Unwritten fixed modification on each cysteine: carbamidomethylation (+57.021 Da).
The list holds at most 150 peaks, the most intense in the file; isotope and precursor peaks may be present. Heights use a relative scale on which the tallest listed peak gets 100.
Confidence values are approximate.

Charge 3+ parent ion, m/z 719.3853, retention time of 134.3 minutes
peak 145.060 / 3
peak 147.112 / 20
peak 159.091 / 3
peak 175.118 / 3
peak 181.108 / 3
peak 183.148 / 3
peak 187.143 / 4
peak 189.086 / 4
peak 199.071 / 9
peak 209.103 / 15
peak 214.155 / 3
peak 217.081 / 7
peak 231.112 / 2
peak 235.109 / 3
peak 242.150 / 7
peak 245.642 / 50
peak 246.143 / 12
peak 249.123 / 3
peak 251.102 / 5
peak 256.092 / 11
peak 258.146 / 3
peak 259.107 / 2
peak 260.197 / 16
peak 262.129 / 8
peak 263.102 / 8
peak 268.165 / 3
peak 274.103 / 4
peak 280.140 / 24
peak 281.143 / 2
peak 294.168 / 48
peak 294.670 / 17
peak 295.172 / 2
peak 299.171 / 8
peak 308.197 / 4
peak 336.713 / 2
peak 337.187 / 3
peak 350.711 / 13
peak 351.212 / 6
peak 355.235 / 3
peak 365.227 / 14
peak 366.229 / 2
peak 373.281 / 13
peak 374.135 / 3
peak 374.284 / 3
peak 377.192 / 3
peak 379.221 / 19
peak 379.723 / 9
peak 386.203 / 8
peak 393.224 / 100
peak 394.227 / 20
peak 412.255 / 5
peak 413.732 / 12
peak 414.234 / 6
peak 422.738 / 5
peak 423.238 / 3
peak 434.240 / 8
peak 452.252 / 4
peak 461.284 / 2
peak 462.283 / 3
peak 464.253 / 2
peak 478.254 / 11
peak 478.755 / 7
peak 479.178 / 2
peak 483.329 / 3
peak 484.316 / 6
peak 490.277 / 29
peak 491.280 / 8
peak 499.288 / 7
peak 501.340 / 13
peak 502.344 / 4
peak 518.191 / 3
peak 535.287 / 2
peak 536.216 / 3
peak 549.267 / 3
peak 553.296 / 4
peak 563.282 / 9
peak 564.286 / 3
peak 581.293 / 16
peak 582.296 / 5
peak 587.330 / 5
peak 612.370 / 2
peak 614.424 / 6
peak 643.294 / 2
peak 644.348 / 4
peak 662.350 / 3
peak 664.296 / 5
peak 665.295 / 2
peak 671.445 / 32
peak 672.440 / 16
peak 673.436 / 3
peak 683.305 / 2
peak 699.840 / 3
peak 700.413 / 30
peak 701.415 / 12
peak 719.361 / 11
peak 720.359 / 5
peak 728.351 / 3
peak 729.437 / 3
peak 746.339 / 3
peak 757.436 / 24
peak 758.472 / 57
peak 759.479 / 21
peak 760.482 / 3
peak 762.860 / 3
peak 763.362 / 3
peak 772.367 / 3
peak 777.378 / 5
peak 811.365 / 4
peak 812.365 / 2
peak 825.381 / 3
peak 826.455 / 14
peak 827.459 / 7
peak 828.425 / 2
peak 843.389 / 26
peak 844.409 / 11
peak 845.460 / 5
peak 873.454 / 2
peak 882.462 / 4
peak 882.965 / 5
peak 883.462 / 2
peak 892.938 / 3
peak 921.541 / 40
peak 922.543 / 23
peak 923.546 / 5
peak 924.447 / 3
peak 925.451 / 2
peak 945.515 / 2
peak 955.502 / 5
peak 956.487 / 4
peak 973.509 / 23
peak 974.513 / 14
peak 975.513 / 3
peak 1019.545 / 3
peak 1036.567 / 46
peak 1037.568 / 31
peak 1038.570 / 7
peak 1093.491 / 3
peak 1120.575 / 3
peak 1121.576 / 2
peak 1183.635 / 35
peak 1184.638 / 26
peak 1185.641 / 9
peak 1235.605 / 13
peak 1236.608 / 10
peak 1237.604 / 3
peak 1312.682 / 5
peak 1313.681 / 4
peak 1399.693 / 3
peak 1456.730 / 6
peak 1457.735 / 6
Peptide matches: {"HAALPPLGSEFDYSGLQIIK": "99%"}
Modifications: none
Chemical formula: C100H154N24O29
Calculated monoisotopic mass: 2155.1314 Da
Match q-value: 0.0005
Order not fixed by the main ion series: H1-A2
Peak labels:
145.060	GS internal
147.112	y1
181.108	a2
187.143	y3++
189.086	SE-CO internal
199.071	SE-H2O internal
209.103	b2
214.155	LQ-CO internal
217.081	SE internal
235.109	FD-CO internal
242.150	LQ internal
245.642	b5++
246.143	b5++ M+1
251.102	YS internal
256.092	GSE-H2O internal
258.146	LGS internal
260.197	y2
262.129	b3-H2O
263.102	FD internal
268.165	PLG internal
274.103	GSE internal
280.140	b3
281.143	b3 M+1
294.168	b6++
294.670	b6++ M+1
295.172	b6++ M+2
299.171	GLQ internal
308.197	LPP internal
350.711	b7++
351.212	b7++ M+1
355.235	LQI internal
365.227	a4
366.229	a4 M+1
373.281	y3
374.284	y3 M+1
379.221	b8++
379.723	b8++ M+1
386.203	SGLQ internal
393.224	b4
394.227	b4 M+1
412.255	GLQI internal
413.732	b9-H2O++
414.234	b9-H2O++ M+1
422.738	b9++
423.238	b9++ M+1
452.252	PPLGS internal
462.283	a5
478.254	b10-H2O++
478.755	b10-H2O++ M+1
479.178	SEFD internal
483.329	y4-H2O
484.316	y4-NH3
490.277	b5
491.280	b5 M+1
501.340	y4
502.344	y4 M+1
581.293	PPLGSE internal
582.296	PPLGSE internal M+1
587.330	b6
614.424	y5
671.445	y6
699.840	b13++
700.413	b7
701.415	b7 M+1
729.437	a8
757.436	b8
758.472	y7
759.479	y7 M+1
760.482	y7 M+2
762.860	b15-H2O++
763.362	b15-H2O++ M+1
826.455	b9-H2O
827.459	b9-H2O M+1
873.454	y16-H2O++
882.462	y16++
882.965	y16++ M+1
883.462	y16++ M+2
921.541	y8
922.543	y8 M+1
923.546	y8 M+2
945.515	a10
955.502	b10-H2O
973.509	b10
974.513	b10 M+1
975.513	b10 M+2
1019.545	y9-NH3
1036.567	y9
1037.568	y9 M+1
1038.570	y9 M+2
1120.575	b11
1121.576	b11 M+1
1183.635	y10
1184.638	y10 M+1
1185.641	y10 M+2
1235.605	b12
1236.608	b12 M+1
1237.604	b12 M+2
1312.682	y11
1313.681	y11 M+1
1456.730	y13
1457.735	y13 M+1

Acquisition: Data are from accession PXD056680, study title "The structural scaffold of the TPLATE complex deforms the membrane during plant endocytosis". Organism of origin: Arabidopsis thaliana. The digest was prepared with trypsin.